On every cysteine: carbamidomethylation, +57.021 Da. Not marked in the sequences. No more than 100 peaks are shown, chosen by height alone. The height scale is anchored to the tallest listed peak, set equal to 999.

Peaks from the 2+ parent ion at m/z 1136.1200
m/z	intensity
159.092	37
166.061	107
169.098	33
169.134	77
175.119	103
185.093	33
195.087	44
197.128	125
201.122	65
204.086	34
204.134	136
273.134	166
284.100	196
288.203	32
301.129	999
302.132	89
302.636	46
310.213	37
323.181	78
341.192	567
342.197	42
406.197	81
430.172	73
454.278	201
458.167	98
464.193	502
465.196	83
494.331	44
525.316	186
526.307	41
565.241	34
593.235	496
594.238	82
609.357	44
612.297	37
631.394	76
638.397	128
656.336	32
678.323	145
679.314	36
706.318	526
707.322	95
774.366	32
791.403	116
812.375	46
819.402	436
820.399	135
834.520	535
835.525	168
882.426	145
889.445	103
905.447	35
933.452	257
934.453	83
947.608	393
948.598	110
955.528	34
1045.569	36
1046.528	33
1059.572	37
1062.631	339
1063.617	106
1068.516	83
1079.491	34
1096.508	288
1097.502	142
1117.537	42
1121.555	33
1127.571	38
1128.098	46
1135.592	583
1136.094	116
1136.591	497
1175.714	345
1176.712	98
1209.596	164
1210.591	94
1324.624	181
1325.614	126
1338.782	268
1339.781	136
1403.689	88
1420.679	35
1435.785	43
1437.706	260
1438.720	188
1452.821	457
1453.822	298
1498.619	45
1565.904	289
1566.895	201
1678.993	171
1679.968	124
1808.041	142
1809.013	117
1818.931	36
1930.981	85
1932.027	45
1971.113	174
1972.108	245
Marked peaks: y2 +GK (204.134) | y3 +H (341.192) | y4 +I (454.278) | y5 +A (525.316) | y6 +L (638.397) | y8 +PV (834.520) | y9 +L (947.608) | y10 +D (1062.631) | y11 +I (1175.714) | y12 +Y (1338.782) | y13 +N (1452.821) | y14 +L (1565.904) | y15 +L (1678.993) | y16 +E (1808.041) | y17 +Y (1971.113) | b2 +YH (301.129) | b3 +Y (464.193) | b4 +E (593.235) | b5 +L (706.318) | b6 +L (819.402) | b7 +N (933.452) | b8 +Y (1096.508) | b9 +I (1209.596) | b10 +D (1324.624) | b11 +L (1437.706) | y3-H2O (323.181) | y13-NH3 (1435.785) | y18-H2O++ (1045.569) | b8-NH3 (1079.491) | b11-NH3 (1420.679) | a2 (273.134) | a4 (565.241) | a5 (678.323) | a7 (905.447) | a8 (1068.516) | int(PV-CO) (169.134) | int(HG) (195.087) | int(PV) (197.128) | int(LPV) (310.213) | int(YEL) (406.197) | int(HYE) (430.172) | int(PVLAI) (494.331) | int(PVLAIH) (631.394) | b2 13C (302.132) | y3 13C (342.197) | b3 13C (465.196) | b4 13C (594.238) | b5 13C (707.322) | b6 13C (820.399) | y8 13C (835.525) | b7 13C (934.453) | b8 13C (1097.502) | y11 13C (1176.712) | b9 13C (1210.591) | y12 13C (1339.781) | b11 13C (1438.720) | y13 13C (1453.822) | y14 13C (1566.895) | y17 13C (1972.108)
Best hit: YHYELLNYIDLPVLAIHGK
Confidence: confident
Modified residues: none
Molecular formula: C109H163N25O28
Theoretical neutral mass: 2270.2099 Da
Mass error: +6.8 ppm
Matched intensity: 76%
From protein: ATP-dependent RNA helicase DDX18 (DDX18, Q9NVP1)
Residues whose order the peaks leave open: Y1-H2, P12-V13, G18-K19

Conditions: The sample was taken from Homo sapiens. Conditions of this sample: strain: OVISE; material: cultured cells; genotype: ARID1A mutant with tet-inducible wild-type ARID1A; treatment: vehicle (DMSO); time: 96 h; medium: RPMI 1640 with 10% fetal calf serum. The sample was digested using trypsin. Fragmentation used: HCD.